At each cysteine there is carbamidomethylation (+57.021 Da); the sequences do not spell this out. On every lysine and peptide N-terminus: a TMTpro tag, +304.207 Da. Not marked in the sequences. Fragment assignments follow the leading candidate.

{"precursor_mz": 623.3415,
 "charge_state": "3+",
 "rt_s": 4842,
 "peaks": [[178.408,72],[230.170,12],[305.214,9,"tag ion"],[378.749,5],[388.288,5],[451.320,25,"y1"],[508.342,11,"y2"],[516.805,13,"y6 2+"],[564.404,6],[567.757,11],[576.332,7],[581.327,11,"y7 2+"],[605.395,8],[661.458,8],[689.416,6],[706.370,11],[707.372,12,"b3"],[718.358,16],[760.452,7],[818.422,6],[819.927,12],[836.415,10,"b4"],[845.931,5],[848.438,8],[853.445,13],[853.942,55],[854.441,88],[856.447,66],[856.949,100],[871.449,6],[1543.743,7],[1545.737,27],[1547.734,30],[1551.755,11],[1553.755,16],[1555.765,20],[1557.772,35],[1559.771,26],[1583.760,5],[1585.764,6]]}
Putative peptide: CLEEFELLGK and a sodium ion in place of a proton (+21.982 Da), position not fixed by the fragments - possible

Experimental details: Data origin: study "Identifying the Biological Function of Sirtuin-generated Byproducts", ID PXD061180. The sample was prepared from Homo sapiens. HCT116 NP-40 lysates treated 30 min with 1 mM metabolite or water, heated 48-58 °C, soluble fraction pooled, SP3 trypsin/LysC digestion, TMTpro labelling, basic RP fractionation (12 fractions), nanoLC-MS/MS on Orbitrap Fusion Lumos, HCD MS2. Recorded for this sample: strain: HCT116; material: cell lysate; extract: soluble fraction after 48-58 °C heat gradient; multiplexed treatments: water control, O-acetyl-ADP-ribose, ADP-ribose, nicotinamide, NAD, AMP (1 mM each). The peptides come from proteins digested with trypsin. Measured on Orbitrap Fusion Lumos (HCD).